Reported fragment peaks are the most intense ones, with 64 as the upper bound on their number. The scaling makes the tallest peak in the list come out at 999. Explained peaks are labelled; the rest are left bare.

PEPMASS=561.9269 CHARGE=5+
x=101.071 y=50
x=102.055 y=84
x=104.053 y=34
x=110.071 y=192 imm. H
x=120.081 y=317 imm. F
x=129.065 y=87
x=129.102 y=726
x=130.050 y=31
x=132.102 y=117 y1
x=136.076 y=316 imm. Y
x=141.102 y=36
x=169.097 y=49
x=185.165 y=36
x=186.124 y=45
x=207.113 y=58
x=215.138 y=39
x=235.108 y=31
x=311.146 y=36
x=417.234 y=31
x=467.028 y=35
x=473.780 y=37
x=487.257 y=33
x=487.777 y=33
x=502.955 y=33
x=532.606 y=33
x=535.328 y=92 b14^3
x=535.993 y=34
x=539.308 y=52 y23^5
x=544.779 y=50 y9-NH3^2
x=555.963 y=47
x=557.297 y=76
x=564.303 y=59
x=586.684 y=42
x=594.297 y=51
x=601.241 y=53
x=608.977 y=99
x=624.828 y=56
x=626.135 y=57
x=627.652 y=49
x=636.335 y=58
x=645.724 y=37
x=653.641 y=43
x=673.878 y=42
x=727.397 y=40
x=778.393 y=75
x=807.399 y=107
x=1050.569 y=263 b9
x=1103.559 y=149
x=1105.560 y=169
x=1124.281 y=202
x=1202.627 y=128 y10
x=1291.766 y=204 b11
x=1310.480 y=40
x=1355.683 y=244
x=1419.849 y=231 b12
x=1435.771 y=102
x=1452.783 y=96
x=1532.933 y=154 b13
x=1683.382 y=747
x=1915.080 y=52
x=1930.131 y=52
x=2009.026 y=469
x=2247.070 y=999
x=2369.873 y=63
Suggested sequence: LATRVRTHDLKKIAPYVAHNFNKL
Certainty: 90%
Runners-up: none close
Elemental formula: C128H209N39O32
Calculated mass: 2804.5926 Da
Order not shown by the fragments: A2-D9, L10-K11, P15-K23

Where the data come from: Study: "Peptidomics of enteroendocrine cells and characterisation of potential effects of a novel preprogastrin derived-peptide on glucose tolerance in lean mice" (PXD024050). In terms of species, the sample is from Mus musculus. Data were acquired on peptides that had not been treated with a protease. Measurements were performed with Q Exactive as the instrument.